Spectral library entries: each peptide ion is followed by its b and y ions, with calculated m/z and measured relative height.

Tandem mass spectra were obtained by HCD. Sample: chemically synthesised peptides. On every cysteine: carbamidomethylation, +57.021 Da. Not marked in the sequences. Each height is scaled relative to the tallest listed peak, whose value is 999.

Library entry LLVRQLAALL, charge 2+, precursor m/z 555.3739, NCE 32
132.102/120 "y1"
227.175/40 "b2"
245.186/210 "y2"
316.223/10 "y3"
362.247/40 "b6^2"
397.766/110 "b7^2"
433.285/80 "b8^2"
482.345/20 "b4"
610.404/20 "b5"
723.488/70 "b6"
784.504/20 "y7"
794.525/190 "b7"
865.562/999 "b8"
883.572/60 "y8"
978.646/190 "b9"

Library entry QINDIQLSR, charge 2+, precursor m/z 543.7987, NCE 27
175.119/100 "y1"
242.150/240 "b2"
262.151/410 "y2"
308.692/20 "y5^2"
356.193/30 "b3"
375.235/490 "y3"
423.227/80 "y7^2"
471.220/50 "b4"
479.769/20 "y8^2"
503.294/999 "y4"
584.304/30 "b5"
616.378/410 "y5"
731.405/260 "y6"
845.448/859 "y7"
958.532/60 "y8"

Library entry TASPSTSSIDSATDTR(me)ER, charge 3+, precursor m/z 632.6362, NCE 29
173.092/250 "b2"
175.119/30 "y1"
260.124/120 "b3"
288.167/50 "y4^2"
475.239/80 "y8^2"
532.752/40 "y9^2"
589.294/60 "y10^2"
632.810/220 "y11^2"
676.326/250 "y12^2"
726.850/290 "y13^2"
770.366/470 "y14^2"
818.892/999 "y15^2"
862.408/629 "y16^2"
897.927/40 "y17^2"
949.470/40 "y8"

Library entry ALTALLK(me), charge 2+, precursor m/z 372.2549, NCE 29
161.128/170 "y1"
185.128/190 "b2"
274.213/190 "y2"
286.176/160 "b3"
387.297/180 "y3"
458.334/240 "y4"
559.381/999 "y5"
672.465/60 "y6"

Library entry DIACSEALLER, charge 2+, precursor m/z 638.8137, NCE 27
175.119/130 "y1"
229.118/999 "b2"
300.155/360 "b3"
304.162/170 "y2"
417.246/260 "y3"
460.186/80 "b4"
489.240/270 "y8^2"
524.758/210 "y9^2"
530.330/210 "y4"
547.218/20 "b5"
581.300/10 "y10^2"
601.367/320 "y5"
676.261/20 "b6"
730.409/270 "y6"
747.298/40 "b7"
817.441/929 "y7"
860.382/20 "b8"
977.472/599 "y8"
1048.509/819 "y9"

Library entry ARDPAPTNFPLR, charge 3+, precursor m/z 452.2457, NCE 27
175.119/140 "y1"
193.132/70 "y3^2"
220.616/30 "b4^2"
256.135/20 "b5^2"
266.666/20 "y4^2"
288.203/40 "y2"
304.661/50 "b6^2"
343.172/180 "b3"
355.185/50 "b7^2"
385.256/529 "y3"
412.206/20 "b8^2"
422.737/220 "y7^2"
440.225/230 "b4"
485.741/20 "b9^2"
511.262/999 "b5"
532.324/240 "y4"
564.296/110 "y10^2"
608.315/30 "b6"
646.367/350 "y5"
709.363/90 "b7"
747.415/200 "y6"
823.406/120 "b8"
844.468/110 "y7"